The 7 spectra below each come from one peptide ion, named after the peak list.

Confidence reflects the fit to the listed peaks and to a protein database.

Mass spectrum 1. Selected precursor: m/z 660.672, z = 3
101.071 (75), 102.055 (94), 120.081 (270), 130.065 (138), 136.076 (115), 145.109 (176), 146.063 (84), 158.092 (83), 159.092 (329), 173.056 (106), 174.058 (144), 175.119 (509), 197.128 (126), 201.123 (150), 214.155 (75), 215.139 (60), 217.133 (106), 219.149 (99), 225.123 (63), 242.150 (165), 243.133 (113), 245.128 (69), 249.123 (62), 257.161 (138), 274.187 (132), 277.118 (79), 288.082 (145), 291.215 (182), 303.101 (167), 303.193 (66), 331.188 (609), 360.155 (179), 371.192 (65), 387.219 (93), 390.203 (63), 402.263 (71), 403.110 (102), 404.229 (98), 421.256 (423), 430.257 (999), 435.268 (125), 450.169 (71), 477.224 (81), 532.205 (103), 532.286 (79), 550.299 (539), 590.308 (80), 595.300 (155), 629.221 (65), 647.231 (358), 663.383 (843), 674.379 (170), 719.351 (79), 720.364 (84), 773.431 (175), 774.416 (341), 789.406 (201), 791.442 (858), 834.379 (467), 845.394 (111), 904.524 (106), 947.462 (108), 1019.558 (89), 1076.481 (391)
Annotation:
* 175.119 = y1 +R
* 274.187 = y2 +V
* 421.256 = y3 +F
* 550.299 = y4 +E
* 663.383 = y5 +L
* 791.442 = y6 +Q
* 904.524 = y7 +I
* 1019.558 = y8 +D
* 331.188 = b1 +[+144.1021]-W
* 430.257 = b2 +V
* 674.379 = b4 +PF
* 789.406 = b5 +D
* 1076.481 = b8 +GDD
* 158.092 = y1-17
* 257.161 = y2-17
* 404.229 = y3-17
* 532.286 = y4-18
* 773.431 = y6-18
* 774.416 = y6-17
* 387.219 = y6-18^2+
* 303.193 = a1
* 402.263 = a2
* 173.056 = internal DG
* 197.128 = internal VP
* 214.155 = internal IQ-28
* 215.139 = internal LE-28
* 217.133 = internal PF-28
* 225.123 = internal LE-18
* 242.150 = internal IQ
* 243.133 = internal LE
* 245.128 = internal PF
* 249.123 = internal EF-28
* 277.118 = internal EF
* 288.082 = internal DGD
* 360.155 = internal PFD
* 371.192 = internal QLE
* 390.203 = internal LEF
* 403.110 = internal DGDD
* 532.205 = internal PFDGD
* 647.231 = internal PFDGDD
* 101.071 = Imm-Q
* 102.055 = Imm-E
* 120.081 = Imm-F
* 159.092 = Imm-W
* 145.109 = tag ion
Potential peptides: {"[+144.1021]-WVPFDGDDIQLEFVR": 0.99}
Theoretical neutral mass: 1978.9911 Da
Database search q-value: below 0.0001
Precursor neutral mass: 1978.994 Da

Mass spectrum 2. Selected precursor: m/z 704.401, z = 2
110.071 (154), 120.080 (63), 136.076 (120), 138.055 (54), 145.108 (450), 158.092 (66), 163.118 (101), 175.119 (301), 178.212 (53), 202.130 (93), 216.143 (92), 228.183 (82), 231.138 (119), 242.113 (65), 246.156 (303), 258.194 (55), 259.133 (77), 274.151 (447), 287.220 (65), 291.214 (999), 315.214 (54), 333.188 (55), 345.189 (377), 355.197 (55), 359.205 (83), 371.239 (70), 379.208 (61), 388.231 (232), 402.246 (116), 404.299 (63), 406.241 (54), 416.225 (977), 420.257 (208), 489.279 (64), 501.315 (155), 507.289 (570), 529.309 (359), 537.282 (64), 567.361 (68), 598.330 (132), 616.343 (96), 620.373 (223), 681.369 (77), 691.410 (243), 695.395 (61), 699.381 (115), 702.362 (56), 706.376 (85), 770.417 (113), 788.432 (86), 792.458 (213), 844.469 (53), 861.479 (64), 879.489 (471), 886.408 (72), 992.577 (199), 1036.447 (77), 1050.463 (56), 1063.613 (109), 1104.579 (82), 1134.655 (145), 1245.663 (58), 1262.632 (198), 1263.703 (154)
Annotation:
* 291.214 = y1 +K[+144.1021]
* 420.257 = y2 +E
* 507.289 = y3 +S
* 620.373 = y4 +L
* 691.410 = y5 +A
* 792.458 = y6 +T
* 879.489 = y7 +S
* 992.577 = y8 +L
* 1063.613 = y9 +A
* 1134.655 = y10 +A
* 274.151 = b1 +[+144.1021]-E
* 345.189 = b2 +A
* 416.225 = b3 +A
* 529.309 = b4 +L
* 616.343 = b5 +S
* 788.432 = b7 +TA
* 402.246 = y2-18
* 489.279 = y3-18
* 861.479 = y7-18
* 598.330 = b5-18
* 699.381 = b6-18
* 770.417 = b7-18
* 246.156 = a1
* 388.231 = a3
* 501.315 = a4
* 695.395 = precursor-18^2+
* 145.108 = tag ion
Potential peptides: {"[+144.1021]-EAALSTALSEK[+144.1021]": 0.99}
Theoretical neutral mass: 1406.7860 Da
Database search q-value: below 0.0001
Precursor neutral mass: 1406.787 Da

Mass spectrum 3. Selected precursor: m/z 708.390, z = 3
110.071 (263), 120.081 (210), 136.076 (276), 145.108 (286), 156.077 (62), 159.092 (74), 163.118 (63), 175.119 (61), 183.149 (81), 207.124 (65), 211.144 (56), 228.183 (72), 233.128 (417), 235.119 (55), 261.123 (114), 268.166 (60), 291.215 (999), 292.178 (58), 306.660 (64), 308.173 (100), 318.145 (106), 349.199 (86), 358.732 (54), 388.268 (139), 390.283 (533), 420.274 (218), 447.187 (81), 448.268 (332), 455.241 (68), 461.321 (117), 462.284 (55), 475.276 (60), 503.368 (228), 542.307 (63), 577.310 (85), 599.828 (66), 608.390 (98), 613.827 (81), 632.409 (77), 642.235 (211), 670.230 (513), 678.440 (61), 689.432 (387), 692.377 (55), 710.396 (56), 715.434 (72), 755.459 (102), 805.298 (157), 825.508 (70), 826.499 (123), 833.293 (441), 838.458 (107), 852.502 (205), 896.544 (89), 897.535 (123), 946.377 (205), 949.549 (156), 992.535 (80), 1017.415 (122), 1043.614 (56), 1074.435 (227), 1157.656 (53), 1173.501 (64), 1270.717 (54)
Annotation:
* 291.215 = y1 +K[+144.1021]
* 390.283 = y2 +V
* 461.321 = y3 +A
* 608.390 = y4 +F
* 755.459 = y5 +F
* 826.499 = y6 +A
* 897.535 = y7 +A
* 838.458 = y15^2+
* 292.178 = b1 +[+144.1021]-F
* 349.199 = b2 +G
* 448.268 = b3 +V
* 715.434 = b6 +PLG
* 992.535 = b9 +YGG
* 613.827 = b11^2+ +PH
* 420.274 = a3
* 268.166 = internal PLG
* 110.071 = Imm-H
* 120.081 = Imm-F
* 136.076 = Imm-Y
* 145.108 = tag ion
Potential peptides: {"[+144.1021]-FGVPLGYGGPHAAFFAVK[+144.1021]": 0.90}
Theoretical neutral mass: 2122.1608 Da
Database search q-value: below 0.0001
Precursor neutral mass: 2122.148 Da

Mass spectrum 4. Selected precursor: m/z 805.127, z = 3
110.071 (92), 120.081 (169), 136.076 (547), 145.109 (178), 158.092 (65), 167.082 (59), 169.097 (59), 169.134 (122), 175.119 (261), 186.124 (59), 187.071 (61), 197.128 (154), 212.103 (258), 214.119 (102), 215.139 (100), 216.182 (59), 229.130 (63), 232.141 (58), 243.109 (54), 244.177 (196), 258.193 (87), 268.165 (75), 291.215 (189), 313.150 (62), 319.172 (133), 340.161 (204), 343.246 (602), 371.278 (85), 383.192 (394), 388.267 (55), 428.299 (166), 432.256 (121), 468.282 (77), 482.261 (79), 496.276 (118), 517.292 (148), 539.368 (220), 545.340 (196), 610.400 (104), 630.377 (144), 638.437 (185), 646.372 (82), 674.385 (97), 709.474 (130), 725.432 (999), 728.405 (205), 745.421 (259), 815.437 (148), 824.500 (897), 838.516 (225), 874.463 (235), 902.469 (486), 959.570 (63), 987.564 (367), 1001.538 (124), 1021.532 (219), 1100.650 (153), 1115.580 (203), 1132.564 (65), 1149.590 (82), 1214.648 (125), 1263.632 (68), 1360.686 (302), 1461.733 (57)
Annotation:
* 175.119 = y1 +R
* 728.405 = y7
* 815.437 = y8 +S
* 902.469 = y9 +S
* 1001.538 = y10 +V
* 1115.580 = y11 +N
* 1214.648 = y12 +V
* 258.193 = b1 +[+144.1021]-I
* 371.278 = b2 +L
* 428.299 = b3 +G
* 638.437 = b5 +PL
* 709.474 = b6 +A
* 824.500 = b7 +D
* 987.564 = b8 +Y
* 1100.650 = b9 +L
* 158.092 = y1-17
* 959.570 = a8
* 268.165 = internal LGP
* 313.150 = internal PNT
* 136.076 = Imm-Y
* 145.109 = tag ion
Potential peptides: {"[+144.1021]-ILGPLADYLVVNVSSPNTAGLR": 0.99}
Theoretical neutral mass: 2412.3498 Da
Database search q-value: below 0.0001
Precursor neutral mass: 2412.359 Da

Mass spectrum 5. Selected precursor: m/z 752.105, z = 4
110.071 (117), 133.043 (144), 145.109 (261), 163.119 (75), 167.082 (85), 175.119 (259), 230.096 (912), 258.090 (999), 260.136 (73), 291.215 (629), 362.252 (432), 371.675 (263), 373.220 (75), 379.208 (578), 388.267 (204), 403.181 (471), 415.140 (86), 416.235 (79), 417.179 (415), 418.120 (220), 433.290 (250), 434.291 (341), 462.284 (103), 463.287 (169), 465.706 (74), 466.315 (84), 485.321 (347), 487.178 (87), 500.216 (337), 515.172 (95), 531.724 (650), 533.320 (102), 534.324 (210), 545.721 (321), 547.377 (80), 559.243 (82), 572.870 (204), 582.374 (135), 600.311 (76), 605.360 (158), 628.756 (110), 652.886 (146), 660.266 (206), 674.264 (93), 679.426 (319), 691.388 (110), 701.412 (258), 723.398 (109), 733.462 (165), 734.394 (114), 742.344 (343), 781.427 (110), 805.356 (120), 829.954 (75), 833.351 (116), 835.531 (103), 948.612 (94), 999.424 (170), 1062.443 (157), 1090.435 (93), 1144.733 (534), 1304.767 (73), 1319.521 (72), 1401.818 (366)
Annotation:
* 291.215 = y1 +K[+144.1021]
* 388.267 = y2 +P
* 485.321 = y3 +P
* 582.374 = y4 +P
* 679.426 = y5 +P
* 835.531 = y6 +R
* 948.612 = y7 +I
* 1144.733 = y9 +PV
* 572.870 = y9^2+
* 1304.767 = y10 +C[+57.0215]
* 652.886 = y10^2+
* 1401.818 = y11 +P
* 701.412 = y11^2+
* 781.427 = y12^2+ +C[+57.0215]
* 829.954 = y13^2+ +P
* 260.136 = b1 +[+144.1021]-D
* 416.235 = b2 +R
* 833.351 = b5 +C[+57.0215]PC[+57.0215]
* 417.179 = b5^2+
* 465.706 = b6^2+ +P
* 1090.435 = b7 +C[+57.0215]
* 545.721 = b7^2+
* 674.264 = b9^2+ +PC[+57.0215]
* 559.243 = b3-17
* 805.356 = a5
* 1062.443 = a7
* 418.120 = internal C[+57.0215]PC[+57.0215]
* 466.315 = internal PVIR
* 515.172 = internal C[+57.0215]PC[+57.0215]P
* 723.398 = internal PC[+57.0215]PVIR
* 133.043 = Imm-C(cam)
* 145.109 = tag ion
Potential peptides: {"[+144.1021]-DRC[+57.0215]PC[+57.0215]PC[+57.0215]PC[+57.0215]PC[+57.0215]PC[+57.0215]PVIRPPPPK[+144.1021]": 0.99}
Theoretical neutral mass: 3004.4028 Da
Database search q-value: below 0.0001
Precursor neutral mass: 3004.391 Da

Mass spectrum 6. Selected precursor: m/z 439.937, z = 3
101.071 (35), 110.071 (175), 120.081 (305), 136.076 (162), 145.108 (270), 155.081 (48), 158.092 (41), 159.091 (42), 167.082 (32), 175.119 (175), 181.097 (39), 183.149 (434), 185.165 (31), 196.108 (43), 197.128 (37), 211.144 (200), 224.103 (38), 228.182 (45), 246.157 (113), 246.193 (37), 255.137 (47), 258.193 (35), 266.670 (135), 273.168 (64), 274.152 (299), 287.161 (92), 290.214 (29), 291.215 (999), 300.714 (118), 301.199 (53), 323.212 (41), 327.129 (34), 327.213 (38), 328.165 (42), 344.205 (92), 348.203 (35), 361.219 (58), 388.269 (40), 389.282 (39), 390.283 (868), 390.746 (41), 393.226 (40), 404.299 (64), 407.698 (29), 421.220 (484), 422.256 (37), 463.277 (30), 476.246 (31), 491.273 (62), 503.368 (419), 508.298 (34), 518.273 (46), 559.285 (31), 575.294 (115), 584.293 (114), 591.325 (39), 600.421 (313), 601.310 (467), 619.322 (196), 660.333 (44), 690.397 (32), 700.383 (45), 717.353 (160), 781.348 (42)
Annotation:
* 291.215 = y1 +K[+144.1021]
* 390.283 = y2 +V
* 503.368 = y3 +L
* 600.421 = y4 +P
* 300.714 = y4^2+
* 274.152 = b1 +[+144.1021]-E
* 421.220 = b2 +F
* 518.273 = b3 +P
* 619.322 = b4 +T
* 601.310 = b4-18
* 700.383 = b5-18
* 246.157 = a1
* 393.226 = a2
* 591.325 = a4
* 183.149 = internal PL-28
* 197.128 = internal VP
* 211.144 = internal PL
* 120.081 = Imm-F
* 145.108 = tag ion
Potential peptides: {"[+144.1021]-EFPTVPLVK[+144.1021]": 0.99}
Theoretical neutral mass: 1316.7948 Da
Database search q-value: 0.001
Precursor neutral mass: 1316.789 Da

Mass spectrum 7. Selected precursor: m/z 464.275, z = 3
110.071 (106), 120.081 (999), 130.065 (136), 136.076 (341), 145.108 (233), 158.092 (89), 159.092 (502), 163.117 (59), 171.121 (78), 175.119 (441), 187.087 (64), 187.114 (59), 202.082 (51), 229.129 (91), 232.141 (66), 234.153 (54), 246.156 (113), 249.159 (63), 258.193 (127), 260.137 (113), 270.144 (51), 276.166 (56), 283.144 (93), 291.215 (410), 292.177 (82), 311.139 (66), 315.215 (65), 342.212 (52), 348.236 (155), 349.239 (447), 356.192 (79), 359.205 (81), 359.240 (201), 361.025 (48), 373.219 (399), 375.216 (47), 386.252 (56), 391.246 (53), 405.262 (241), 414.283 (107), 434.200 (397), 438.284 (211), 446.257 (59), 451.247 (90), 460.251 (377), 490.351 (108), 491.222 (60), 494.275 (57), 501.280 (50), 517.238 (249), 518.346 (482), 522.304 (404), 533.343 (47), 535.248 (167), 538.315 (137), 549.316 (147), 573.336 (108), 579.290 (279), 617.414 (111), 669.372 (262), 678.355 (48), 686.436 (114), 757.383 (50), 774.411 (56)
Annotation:
* 175.119 = y1 +R
* 276.166 = y2 +T
* 373.219 = y3 +P
* 187.114 = y3^2+
* 460.251 = y4 +S
* 573.336 = y5 +L
* 774.411 = y7 +SN
* 258.193 = b1 +[+144.1021]-I
* 405.262 = b2 +F
* 518.346 = b3 +L
* 617.414 = b4 +V
* 158.092 = y1-17
* 356.192 = y3-17
* 669.372 = y6-18
* 757.383 = y7-17
* 686.436 = b5-18
* 490.351 = a3
* 120.081 = Imm-F
* 145.108 = tag ion
Potential peptides: {"[+144.1021]-IFLVSNLSPTR": 0.99}
Theoretical neutral mass: 1389.8102 Da
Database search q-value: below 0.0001
Precursor neutral mass: 1389.803 Da

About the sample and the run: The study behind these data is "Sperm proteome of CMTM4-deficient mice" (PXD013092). Sampled organism(s): Mus musculus. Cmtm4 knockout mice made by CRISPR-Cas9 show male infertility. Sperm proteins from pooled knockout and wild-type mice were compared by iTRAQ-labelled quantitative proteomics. Experimental condition: material: sperm; itraq mix: Cmtm4 knockout and wild type. The digestion used trypsin. Data were collected on Q Exactive.